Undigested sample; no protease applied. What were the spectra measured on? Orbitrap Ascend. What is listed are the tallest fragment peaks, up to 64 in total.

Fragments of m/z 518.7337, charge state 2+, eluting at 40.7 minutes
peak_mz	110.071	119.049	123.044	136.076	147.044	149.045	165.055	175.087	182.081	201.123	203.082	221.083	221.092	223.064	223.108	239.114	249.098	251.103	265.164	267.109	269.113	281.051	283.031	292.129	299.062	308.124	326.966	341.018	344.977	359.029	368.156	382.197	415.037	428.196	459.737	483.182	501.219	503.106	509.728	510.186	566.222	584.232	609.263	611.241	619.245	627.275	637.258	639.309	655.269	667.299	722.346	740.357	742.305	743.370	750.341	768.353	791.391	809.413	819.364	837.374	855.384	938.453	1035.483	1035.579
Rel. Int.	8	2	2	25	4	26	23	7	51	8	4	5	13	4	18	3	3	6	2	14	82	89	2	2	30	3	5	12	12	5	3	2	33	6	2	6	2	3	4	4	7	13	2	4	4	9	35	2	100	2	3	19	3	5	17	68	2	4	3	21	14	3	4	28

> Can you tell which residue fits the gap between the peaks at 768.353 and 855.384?
Between the peaks lies a gap of 87.031, matching serine (S), for which the residue mass is 87.032.

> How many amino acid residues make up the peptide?
9 residues long.

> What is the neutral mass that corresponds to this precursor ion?
Neutral mass = 2 × (m/z − 1.00728) = 1035.453 Da.

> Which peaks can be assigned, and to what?
182.081 = y1+ +Y | 269.113 = y2+ +S | 382.197 = y3+ +I | 267.109 = b2+ +HE | 368.156 = b3+ +T | 483.182 = b4+ +D | 584.232 = b5+ +T | 655.269 = b6+ +A | 768.353 = b7+ +I | 855.384 = b8+ +S | 428.196 = b8++ | 251.103 = y2-H2O+ | 249.098 = b2-H2O+ | 566.222 = b5-H2O+ | 637.258 = b6-H2O+ | 750.341 = b7-H2O+ | 837.374 = b8-H2O+ | 239.114 = a2+ | 627.275 = a6+ | 740.357 = a7+ | 509.728 = prec-H2O++ | 201.123 = int(IS) | 110.071 = imm. H | 136.076 = imm. Y

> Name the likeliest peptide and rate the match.
HETDTAISY
Probability: 99%
Alternative assignments: n/a